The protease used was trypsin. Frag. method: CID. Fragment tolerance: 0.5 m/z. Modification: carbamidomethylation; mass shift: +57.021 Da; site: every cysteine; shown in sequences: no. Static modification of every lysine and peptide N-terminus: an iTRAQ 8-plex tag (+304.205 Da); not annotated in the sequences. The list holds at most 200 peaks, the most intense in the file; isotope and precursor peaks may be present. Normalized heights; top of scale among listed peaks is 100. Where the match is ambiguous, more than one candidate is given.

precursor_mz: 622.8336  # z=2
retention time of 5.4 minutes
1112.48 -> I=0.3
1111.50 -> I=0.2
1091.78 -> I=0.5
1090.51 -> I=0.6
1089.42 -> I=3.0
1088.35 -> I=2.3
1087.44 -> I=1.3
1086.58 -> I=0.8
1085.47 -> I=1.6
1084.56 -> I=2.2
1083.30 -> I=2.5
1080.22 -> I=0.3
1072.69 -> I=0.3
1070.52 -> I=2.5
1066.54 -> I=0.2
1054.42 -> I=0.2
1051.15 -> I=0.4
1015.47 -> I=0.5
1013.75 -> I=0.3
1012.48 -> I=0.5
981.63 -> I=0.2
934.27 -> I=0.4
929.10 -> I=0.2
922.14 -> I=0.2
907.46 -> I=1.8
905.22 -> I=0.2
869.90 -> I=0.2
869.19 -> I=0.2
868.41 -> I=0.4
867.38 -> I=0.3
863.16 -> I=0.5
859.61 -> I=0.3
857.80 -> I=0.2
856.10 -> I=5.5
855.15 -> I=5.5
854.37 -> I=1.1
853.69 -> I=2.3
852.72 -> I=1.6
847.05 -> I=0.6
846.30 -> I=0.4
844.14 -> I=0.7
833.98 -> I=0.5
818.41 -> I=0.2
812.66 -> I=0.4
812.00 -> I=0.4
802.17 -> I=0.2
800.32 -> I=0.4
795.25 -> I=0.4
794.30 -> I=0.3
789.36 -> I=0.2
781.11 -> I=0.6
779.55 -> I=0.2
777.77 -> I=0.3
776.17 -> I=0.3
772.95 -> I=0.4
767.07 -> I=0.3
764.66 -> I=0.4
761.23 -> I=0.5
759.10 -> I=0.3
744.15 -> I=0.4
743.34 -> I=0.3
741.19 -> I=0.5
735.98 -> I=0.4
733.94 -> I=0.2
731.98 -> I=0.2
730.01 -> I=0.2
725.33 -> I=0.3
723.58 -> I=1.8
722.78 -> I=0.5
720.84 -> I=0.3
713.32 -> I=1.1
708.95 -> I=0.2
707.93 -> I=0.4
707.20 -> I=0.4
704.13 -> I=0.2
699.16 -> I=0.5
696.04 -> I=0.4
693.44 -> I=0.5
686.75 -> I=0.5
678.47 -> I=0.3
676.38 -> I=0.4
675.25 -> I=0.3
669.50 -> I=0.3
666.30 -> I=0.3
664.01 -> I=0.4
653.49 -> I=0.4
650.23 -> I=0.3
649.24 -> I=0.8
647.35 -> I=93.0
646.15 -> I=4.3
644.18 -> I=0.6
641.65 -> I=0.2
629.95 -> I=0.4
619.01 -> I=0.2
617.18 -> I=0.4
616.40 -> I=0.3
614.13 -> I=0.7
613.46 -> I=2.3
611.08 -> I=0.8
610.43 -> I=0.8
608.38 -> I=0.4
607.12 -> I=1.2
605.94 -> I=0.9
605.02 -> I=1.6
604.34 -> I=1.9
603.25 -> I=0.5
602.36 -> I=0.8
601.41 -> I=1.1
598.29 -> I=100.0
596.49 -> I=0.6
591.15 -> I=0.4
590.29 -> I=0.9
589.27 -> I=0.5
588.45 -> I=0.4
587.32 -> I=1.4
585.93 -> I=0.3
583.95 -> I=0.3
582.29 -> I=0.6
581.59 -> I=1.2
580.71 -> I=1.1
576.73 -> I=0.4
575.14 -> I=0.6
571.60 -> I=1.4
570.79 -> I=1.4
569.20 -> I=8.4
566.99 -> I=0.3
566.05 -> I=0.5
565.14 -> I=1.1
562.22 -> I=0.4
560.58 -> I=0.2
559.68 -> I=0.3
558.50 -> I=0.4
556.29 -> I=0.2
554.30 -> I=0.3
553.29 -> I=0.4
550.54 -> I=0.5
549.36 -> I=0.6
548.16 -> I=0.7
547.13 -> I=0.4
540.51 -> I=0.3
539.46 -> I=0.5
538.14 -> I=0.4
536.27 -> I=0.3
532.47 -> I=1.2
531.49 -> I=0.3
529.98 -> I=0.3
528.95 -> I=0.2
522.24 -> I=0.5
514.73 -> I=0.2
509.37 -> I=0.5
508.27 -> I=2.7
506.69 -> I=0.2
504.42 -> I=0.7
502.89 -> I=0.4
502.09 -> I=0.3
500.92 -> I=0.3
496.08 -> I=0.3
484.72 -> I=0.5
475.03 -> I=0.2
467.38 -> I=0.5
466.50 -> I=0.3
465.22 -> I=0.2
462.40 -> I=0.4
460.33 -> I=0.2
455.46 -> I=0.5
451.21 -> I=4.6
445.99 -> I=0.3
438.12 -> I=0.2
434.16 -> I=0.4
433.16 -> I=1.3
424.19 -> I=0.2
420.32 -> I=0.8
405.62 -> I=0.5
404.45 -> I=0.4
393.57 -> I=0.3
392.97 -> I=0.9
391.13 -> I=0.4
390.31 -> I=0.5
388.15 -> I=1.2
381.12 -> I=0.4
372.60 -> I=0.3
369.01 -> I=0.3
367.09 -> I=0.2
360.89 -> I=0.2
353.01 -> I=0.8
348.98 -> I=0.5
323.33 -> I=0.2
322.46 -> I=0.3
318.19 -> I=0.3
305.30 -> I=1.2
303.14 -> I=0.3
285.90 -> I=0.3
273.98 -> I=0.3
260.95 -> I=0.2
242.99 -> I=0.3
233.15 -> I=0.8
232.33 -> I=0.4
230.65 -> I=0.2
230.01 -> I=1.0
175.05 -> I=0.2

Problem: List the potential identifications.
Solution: QVDPYYR
Match confidence: probable

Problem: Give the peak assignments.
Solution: y4 598.29 | b3 647.35 | b6 1070.52

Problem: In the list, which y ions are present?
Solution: y4.

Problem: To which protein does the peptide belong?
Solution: Dolichyl-diphosphooligosaccharide--protein glycosyltransferase subunit WBP1 (WBP1, P33767), residues 318 to 324.